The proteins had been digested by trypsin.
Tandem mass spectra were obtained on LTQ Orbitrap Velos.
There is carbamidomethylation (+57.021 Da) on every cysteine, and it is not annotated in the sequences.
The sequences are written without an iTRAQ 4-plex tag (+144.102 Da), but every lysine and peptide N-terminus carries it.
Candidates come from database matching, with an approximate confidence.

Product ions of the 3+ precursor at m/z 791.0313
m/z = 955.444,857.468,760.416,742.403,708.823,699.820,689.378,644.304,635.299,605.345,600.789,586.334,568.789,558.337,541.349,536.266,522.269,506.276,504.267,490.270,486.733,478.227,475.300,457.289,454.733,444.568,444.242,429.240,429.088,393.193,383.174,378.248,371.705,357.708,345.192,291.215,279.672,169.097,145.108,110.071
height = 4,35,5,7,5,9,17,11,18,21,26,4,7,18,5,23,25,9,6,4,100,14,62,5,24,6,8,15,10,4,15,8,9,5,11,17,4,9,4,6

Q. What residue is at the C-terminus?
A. Lysine, symbol K.

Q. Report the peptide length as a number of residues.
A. Its length is 18 residues.

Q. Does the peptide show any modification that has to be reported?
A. Yes, this peptide carries oxidation on M2 and phosphorylation on T15.

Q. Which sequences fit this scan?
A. TM(+15.99)IVHDDVESEPAMT(+79.97)PSK 0.99

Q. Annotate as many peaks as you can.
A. 291.215 y1 | 378.248 y2 | 475.300 y3 | 955.444 y7 | 478.227 y7++ | 393.193 b2 | 506.276 b3 | 605.345 b4 | 742.403 b5 | 371.705 b5++ | 486.733 b7++ | 536.266 b8++ | 600.789 b9++ | 644.304 b10++ | 708.823 b11++ | 457.289 y3-H2O | 558.337 y4-H3PO4 | 279.672 y4-H3PO4++ | 689.378 y5-H3PO4 | 345.192 y5-H3PO4++ | 760.416 y6-H3PO4 | 857.468 y7-H3PO4 | 429.240 y7-H3PO4++ | 541.349 b4-CH4SO | 635.299 b10-H2O++ | 699.820 b11-H2O++ | 169.097 internal PA | 110.071 imm H | 145.108 tag ion

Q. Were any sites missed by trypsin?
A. The peptide contains none.

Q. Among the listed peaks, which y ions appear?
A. y1, y2, y3 and y7.

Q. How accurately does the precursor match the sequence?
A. From the calculated m/z, 791.0315, an error of -0.3 ppm follows.